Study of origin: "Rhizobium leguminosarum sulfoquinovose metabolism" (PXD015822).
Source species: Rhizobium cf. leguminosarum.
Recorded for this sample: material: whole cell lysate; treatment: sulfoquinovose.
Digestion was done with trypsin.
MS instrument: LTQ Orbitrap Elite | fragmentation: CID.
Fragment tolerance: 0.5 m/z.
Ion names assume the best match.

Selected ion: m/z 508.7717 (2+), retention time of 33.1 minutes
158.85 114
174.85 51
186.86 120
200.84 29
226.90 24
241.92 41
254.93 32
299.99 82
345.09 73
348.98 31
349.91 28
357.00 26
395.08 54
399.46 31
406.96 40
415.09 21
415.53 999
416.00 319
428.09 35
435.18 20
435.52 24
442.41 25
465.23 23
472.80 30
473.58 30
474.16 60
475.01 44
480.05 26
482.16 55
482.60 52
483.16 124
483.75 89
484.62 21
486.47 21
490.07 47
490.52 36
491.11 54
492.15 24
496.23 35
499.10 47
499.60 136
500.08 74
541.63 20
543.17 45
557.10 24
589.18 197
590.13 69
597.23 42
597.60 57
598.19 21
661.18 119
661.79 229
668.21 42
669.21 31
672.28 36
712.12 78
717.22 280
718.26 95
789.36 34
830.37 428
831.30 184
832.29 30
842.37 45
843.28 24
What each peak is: 345.09: y3; 474.16: y4; 589.18: y5; 717.22: y6; 830.37: y7; 415.53: y7(2+); 186.86: b2; 299.99: b3; 428.09: b4; 543.17: b5; 672.28: b6; 842.37: b8; 712.12: b7-NH3; 158.85: a2; 499.60: precursor-H2O(2+); 590.13: y5 13C; 718.26: y6 13C; 831.30: y7 13C; 843.28: b8 13C
Proposed sequence: SVLQDEGIR (almost certain, 99%)
Calculated mass: 1015.5298 Da
Mass error: -1.0 ppm
Share of listed intensity explained: 58%
Bond coverage: 6 of 8
Protein: Transketolase (tkt, A0A8G2MPU8)
Order not fixed by the main ion series: S1-V2, G7-I8